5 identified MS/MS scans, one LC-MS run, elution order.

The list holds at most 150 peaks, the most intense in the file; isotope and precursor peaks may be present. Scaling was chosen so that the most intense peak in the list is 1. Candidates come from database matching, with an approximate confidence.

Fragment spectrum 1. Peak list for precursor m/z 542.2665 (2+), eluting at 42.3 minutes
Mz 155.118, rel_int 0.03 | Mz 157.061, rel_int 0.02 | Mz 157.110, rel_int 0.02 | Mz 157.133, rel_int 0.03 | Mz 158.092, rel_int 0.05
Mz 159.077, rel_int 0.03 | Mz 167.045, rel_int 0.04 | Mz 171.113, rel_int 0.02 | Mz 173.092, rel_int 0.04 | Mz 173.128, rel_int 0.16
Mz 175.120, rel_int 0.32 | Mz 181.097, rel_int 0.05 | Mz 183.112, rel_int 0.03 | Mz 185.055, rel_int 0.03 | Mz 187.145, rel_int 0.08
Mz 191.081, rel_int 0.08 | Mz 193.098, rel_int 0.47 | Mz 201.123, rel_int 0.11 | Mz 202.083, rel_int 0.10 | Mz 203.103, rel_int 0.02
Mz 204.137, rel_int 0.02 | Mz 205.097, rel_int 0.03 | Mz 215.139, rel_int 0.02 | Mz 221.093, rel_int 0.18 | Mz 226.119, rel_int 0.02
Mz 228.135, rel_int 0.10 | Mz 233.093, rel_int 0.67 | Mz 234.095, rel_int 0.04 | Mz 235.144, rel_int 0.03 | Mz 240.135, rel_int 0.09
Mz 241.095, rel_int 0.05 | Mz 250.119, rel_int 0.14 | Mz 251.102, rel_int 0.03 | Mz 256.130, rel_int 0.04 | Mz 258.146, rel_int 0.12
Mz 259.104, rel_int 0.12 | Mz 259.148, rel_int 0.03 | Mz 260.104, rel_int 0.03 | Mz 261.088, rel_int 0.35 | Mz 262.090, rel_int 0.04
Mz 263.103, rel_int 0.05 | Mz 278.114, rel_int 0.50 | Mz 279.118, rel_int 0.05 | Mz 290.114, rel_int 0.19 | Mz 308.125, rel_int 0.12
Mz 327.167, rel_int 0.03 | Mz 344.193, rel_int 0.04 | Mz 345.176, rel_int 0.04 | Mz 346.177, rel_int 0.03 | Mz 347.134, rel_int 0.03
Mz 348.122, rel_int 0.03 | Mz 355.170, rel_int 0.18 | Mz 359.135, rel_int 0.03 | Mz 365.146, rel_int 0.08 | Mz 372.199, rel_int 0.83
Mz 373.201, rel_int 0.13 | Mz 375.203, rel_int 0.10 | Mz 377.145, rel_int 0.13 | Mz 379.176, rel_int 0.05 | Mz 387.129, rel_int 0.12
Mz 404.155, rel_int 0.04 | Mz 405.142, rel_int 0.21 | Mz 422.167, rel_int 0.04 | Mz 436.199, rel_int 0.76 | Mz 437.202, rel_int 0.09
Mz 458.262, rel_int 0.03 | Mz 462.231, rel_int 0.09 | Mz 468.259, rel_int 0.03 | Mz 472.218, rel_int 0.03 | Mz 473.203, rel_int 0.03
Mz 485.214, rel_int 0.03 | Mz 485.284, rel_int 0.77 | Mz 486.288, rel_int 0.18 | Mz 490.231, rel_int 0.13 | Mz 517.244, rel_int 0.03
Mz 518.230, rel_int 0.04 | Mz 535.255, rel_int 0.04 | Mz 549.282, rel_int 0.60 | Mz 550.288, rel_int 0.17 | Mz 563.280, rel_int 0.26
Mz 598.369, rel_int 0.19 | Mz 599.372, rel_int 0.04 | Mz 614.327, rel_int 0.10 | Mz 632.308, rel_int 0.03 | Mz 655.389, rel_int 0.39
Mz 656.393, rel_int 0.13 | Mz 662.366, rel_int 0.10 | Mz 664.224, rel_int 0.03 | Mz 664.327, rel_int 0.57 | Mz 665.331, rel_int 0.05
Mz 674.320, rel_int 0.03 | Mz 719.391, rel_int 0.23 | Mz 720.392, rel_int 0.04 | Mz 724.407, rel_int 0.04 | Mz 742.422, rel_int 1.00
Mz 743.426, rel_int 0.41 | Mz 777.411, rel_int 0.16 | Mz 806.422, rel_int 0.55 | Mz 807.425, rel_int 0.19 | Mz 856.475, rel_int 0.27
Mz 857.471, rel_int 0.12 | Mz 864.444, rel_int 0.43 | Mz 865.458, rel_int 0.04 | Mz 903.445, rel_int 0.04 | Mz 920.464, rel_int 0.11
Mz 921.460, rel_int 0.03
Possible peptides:
* YNSGLIGGM[Oxidation]R [very strong, 99%]
Mass error: +0.5 ppm; Bond coverage: 8 of 9; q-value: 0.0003; From protein: Phosphate transport protein (PTP1, B8BVT0)
Ions assigned: 742.422 y8-CH4SO | 372.199 y4-CH4SO | 485.284 y5-CH4SO | 436.199 y4 | 549.282 y5 | 806.422 y8 | 278.114 b2 | 743.426 y8-CH4SO 13C | 655.389 y7-CH4SO | 261.088 b2-NH3 | 175.120 y1 | 719.391 y7 | 405.142 b4-NH3 | 807.425 y8 13C | 598.369 y6-CH4SO | 486.288 y5-CH4SO 13C | 550.288 y5 13C | 250.119 a2 | 656.393 y7-CH4SO 13C | 373.201 y4-CH4SO 13C | 258.146 internal SGL | 259.104 internal NSG | 920.464 y9 | 228.135 internal IGG | 662.366 y6 | 437.202 y4 13C | 240.135 internal SGL-H2O | 365.146 b3 | 241.095 internal NSG-H2O | 158.092 y1-NH3 | 279.118 b2 13C | 379.176 y3 | 518.230 b5-NH3 | 720.392 y7 13C | 422.167 b4 | 903.445 y9-NH3 | 262.090 b2-NH3 13C | 404.155 b4-H2O | 599.372 y6-CH4SO 13C | 535.255 b5 | 259.148 internal SGL 13C | 348.122 b3-NH3 | 921.460 y9 13C | 517.244 b5-H2O | 260.104 b2-H2O | 347.134 b3-H2O | 157.110 y1-H2O
Apparently also in the isolation window: GYSLTTSAER (2+, m/z 542.77): 221.093 b2 | 308.125 b3 | 462.231 y4 | 563.280 y5 | 664.327 y6 | 777.411 y7 | 864.444 y8

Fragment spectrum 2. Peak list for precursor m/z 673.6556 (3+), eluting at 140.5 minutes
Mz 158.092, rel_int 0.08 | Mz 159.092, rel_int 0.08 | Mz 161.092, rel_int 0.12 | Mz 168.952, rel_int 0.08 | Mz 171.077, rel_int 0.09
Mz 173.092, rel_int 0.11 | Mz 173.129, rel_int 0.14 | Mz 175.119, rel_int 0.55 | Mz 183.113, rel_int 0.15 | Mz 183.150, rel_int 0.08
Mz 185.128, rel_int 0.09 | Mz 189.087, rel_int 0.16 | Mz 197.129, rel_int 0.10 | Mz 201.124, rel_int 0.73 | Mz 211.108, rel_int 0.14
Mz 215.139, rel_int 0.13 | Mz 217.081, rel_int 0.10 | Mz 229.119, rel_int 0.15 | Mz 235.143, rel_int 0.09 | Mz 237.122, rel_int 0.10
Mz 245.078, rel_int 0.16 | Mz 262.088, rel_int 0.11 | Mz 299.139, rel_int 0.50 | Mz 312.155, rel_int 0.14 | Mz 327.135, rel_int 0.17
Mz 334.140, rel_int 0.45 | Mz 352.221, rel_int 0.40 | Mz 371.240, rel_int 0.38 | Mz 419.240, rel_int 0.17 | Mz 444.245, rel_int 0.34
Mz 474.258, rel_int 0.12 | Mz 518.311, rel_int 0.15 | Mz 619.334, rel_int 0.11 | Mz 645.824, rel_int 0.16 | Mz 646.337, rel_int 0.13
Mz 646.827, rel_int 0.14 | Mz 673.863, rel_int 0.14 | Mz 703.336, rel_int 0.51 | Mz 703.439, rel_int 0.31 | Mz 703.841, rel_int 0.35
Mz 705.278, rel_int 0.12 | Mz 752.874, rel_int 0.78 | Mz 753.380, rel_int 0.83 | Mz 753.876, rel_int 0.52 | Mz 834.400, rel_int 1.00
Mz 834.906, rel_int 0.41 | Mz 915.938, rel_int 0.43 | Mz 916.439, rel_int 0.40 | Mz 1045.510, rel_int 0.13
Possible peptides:
* STYYVDEVDEDKRPFR [very strong, 99%]
Mass error: +3.4 ppm; Bond coverage: 9 of 15; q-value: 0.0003; From protein: RL5, ribosomal protein 5, 60S large ribosomal subunit (RL5, B5YLN7)
Ions assigned: 834.400 y13²⁺ | 753.380 y12²⁺ 13C | 752.874 y12²⁺ | 201.124 internal EV-CO | 175.119 y1 | 753.876 y12²⁺ 13C2 | 703.336 y11²⁺ | 299.139 internal YY-CO | 334.140 b3-H2O | 915.938 y14²⁺ | 834.906 y13²⁺ 13C | 352.221 y5²⁺ | 916.439 y14²⁺ 13C | 703.841 y11²⁺ 13C | 703.439 y5 | 419.240 y3 | 327.135 internal YY | 189.087 b2 | 645.824 y10²⁺ | 245.078 internal DE | 229.119 internal EV | 211.108 internal EV-H2O | 1045.510 y8-NH3 | 474.258 y7²⁺ | 161.092 a2 | 217.081 internal DE-CO | 171.077 b2-H2O | 158.092 y1-NH3

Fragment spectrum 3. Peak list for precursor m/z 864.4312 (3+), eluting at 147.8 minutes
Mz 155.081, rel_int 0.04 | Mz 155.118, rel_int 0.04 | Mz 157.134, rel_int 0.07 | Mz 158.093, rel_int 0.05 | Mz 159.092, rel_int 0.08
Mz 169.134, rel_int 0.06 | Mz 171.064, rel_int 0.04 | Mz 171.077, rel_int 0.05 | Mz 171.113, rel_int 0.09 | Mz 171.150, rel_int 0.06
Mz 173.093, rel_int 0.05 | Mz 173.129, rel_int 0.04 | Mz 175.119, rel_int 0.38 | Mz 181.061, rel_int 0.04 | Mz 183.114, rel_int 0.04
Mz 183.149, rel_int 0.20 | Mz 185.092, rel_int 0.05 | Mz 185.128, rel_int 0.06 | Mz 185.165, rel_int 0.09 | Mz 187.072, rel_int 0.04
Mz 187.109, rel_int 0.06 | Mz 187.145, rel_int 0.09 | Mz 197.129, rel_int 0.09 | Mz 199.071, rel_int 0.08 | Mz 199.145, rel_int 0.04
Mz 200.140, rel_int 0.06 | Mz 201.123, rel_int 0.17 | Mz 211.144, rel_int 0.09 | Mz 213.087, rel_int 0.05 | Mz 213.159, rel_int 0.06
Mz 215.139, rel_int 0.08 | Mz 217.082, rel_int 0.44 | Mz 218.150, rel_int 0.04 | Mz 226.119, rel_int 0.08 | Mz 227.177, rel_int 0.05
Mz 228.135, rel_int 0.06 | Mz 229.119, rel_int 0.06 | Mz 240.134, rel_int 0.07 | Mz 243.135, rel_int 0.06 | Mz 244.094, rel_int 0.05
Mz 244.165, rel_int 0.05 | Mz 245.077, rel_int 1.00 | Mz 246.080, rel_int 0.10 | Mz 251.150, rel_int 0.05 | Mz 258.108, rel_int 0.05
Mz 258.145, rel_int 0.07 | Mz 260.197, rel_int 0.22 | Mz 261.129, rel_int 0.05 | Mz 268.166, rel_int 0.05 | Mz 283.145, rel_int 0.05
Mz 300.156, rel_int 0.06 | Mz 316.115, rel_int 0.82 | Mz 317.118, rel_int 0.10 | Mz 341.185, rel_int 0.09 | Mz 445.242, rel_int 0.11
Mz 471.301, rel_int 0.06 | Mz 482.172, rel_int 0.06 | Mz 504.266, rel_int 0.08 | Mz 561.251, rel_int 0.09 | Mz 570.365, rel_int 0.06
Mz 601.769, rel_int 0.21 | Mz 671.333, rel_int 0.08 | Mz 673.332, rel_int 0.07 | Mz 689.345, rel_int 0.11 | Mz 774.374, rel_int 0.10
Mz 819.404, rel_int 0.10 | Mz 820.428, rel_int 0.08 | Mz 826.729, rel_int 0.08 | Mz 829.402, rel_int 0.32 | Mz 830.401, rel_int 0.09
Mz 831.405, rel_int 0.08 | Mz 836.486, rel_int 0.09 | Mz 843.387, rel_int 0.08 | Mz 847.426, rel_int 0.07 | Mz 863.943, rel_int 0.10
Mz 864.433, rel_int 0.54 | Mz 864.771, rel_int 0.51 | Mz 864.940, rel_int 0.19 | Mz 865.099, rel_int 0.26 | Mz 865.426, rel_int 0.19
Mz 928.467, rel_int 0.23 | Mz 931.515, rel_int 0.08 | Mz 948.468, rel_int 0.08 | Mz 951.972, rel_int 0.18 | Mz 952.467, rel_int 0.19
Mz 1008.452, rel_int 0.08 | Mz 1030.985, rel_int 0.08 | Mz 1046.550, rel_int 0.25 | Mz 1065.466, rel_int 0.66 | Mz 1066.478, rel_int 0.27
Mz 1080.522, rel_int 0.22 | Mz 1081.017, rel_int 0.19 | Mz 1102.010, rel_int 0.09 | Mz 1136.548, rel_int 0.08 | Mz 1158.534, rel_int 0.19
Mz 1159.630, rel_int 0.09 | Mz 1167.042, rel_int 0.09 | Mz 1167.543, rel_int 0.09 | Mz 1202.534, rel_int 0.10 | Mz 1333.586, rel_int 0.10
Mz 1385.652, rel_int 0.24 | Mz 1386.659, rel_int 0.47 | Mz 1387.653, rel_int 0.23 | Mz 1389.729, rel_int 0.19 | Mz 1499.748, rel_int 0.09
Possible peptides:
* LGSTSDKPIFLVMHGGSGSTDDEIK [very strong, 99%]
Mass error: +5.1 ppm; Bond coverage: 14 of 24; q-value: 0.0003; From protein: fructose-bisphosphate aldolase (THAPSDRAFT_270288, B8C631)
Ions assigned: 1065.466 y11 | 864.433 prec³⁺ | 864.771 prec³⁺ 13C | 1066.478 y11 13C | 865.099 prec³⁺ 13C2 | 1046.550 b10 | 260.197 y2 | 601.769 y12²⁺ | 1389.729 b13 | 952.467 y18²⁺ 13C | 951.972 y18²⁺ | 689.345 b7 | 1202.534 y12 | 1333.586 y13 | 1102.010 b22²⁺ | 171.113 b2 | 561.251 b6 | 341.185 b4-H2O | 1159.630 b11 | 671.333 b7-H2O | 1008.452 y10 | 826.729 y24³⁺ | 504.266 y4 | 240.134 b3-H2O | 258.145 b3 | 570.365 internal PIFLV

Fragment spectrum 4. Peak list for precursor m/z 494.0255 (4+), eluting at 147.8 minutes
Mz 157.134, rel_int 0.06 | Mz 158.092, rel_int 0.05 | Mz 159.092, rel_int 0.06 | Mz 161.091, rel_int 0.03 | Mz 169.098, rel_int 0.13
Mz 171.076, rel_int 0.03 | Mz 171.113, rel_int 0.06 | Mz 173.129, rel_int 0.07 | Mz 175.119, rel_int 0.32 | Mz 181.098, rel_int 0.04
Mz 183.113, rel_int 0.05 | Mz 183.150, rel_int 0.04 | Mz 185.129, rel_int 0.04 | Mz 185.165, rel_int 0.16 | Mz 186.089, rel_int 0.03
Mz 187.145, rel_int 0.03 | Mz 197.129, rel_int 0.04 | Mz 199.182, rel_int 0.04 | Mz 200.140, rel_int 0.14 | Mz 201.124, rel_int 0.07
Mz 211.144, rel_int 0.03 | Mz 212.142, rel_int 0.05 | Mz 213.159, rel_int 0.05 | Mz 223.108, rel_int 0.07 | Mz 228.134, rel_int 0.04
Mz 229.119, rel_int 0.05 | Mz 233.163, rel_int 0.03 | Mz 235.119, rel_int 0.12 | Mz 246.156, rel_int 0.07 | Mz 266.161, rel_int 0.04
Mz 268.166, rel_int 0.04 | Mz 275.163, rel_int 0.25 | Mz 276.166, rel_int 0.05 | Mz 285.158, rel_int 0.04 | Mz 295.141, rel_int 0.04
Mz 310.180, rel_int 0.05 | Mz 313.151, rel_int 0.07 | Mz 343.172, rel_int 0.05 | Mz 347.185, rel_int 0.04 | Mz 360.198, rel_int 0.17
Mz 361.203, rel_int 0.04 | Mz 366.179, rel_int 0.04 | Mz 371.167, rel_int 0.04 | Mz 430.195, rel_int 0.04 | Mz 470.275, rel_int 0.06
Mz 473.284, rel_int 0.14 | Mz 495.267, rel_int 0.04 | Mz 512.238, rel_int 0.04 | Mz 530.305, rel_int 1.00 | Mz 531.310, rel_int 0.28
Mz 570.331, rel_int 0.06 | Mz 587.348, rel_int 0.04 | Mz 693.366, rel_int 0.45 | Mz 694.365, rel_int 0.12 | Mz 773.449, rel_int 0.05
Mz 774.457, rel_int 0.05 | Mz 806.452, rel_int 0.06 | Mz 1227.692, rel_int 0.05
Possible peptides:
* APTNPHKPPLNLYGLNAR [very strong, 99%]
Mass error: +4.4 ppm; Bond coverage: 9 of 17; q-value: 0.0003; From protein: Synthase of ATP synthase (THAPSDRAFT_29359, B8C8L2)
Ions assigned: 530.305 y5 | 693.366 y6 | 175.119 y1 | 531.310 y5 13C | 360.198 y3 | 473.284 y4 | 200.140 internal LN-CO | 169.098 b2 | 235.119 internal PH | 694.365 y6 13C | 313.151 internal PTN | 246.156 y2 | 171.113 internal GL | 806.452 y7 | 343.172 y3-NH3 | 1227.692 y11 | 158.092 y1-NH3 | 183.150 internal PL-CO | 228.134 internal LN | 285.158 internal GLN | 295.141 internal PTN-H2O | 266.161 internal HK | 366.179 b4-H2O | 361.203 y3 13C | 347.185 y6²⁺ | 211.144 internal PL | 186.089 internal NA

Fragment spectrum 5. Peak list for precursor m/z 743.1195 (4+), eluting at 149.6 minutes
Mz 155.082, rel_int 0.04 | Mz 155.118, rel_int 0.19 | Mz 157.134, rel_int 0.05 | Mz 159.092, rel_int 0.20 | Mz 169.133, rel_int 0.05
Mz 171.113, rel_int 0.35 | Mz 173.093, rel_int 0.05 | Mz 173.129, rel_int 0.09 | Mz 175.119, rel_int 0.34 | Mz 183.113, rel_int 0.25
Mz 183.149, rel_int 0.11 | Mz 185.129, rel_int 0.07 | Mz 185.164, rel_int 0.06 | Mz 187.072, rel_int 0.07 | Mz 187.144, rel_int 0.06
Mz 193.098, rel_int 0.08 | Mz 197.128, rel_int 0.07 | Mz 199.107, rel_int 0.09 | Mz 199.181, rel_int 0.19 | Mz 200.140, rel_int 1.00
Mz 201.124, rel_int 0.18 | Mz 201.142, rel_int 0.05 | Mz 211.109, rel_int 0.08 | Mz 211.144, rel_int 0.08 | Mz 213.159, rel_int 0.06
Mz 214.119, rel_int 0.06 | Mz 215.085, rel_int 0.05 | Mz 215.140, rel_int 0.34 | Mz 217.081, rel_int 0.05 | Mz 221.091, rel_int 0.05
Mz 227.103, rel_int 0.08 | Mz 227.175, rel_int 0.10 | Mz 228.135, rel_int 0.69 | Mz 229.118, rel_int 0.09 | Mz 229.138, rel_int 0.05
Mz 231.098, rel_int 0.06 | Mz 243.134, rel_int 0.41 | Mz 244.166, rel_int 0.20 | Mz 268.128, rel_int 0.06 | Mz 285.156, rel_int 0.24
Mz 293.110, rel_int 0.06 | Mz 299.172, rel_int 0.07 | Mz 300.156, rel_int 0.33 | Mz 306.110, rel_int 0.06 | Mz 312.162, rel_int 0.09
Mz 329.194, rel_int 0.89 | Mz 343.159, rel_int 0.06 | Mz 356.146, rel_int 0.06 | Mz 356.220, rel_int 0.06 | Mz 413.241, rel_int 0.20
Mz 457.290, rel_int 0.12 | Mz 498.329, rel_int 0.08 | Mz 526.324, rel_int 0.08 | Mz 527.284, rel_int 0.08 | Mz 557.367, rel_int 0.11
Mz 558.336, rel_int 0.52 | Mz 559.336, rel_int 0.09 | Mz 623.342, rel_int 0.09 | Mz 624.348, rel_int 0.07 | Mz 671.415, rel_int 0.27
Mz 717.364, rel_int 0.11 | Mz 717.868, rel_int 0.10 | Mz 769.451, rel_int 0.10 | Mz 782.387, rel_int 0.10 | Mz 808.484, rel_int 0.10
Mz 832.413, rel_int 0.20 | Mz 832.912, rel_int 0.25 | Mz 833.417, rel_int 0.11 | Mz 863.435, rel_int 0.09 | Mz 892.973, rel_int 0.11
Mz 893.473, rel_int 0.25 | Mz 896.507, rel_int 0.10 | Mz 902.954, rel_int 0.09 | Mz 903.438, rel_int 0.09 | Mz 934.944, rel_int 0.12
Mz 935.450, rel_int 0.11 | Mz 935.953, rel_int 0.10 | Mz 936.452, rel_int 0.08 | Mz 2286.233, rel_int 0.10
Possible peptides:
* NLGLELLEGYGM[Oxidation]TENFNYSHITKPGR [strong, 90%]
Mass error: +3.4 ppm; Bond coverage: 12 of 25; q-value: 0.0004
Ions assigned: 200.140 a2 | 329.194 y3 | 228.135 b2 | 558.336 y5 | 243.134 internal LE | 171.113 internal LG | 215.140 internal IT | 175.119 y1 | 300.156 internal GLE | 671.415 y6 | 832.912 y14²⁺ 13C | 285.156 b3 | 832.413 y14²⁺ | 413.241 internal LGLE | 199.181 internal LL-CO | 457.290 y4 | 717.364 y12²⁺ | 833.417 y14²⁺ 13C2 | 808.484 y7 | 717.868 y12²⁺ 13C | 227.175 internal LL | 623.342 b6-NH3 | 312.162 y3-NH3 | 559.336 y5 13C | 193.098 internal GY-CO | 211.109 b2-NH3 | 527.284 b5 | 197.128 internal IT-H2O | 624.348 b6-NH3 13C | 299.172 y8³⁺ | 187.072 internal EG | 231.098 internal TE | 187.144 internal IT-CO | 306.110 internal GM[Oxidation]T | 356.220 internal LEL | 268.128 b3-NH3 | 229.138 b2 13C | 221.091 internal GY | 201.142 a2 13C | 155.082 internal PG

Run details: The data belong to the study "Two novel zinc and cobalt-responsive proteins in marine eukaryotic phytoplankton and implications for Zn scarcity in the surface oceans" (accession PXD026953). The study asks how marine diatoms respond at the proteome level to scarce zinc and cobalt, and identifies two Zn/Co responsive proteins (ZCRP-A and ZCRP-B). In this dataset, Thalassiosira pseudonana cultures grown with added zinc (no cobalt) or with a range of added cobalt (no zinc) were analysed by label-free global proteomics. Digestion protease: trypsin. Instrument: Q Exactive.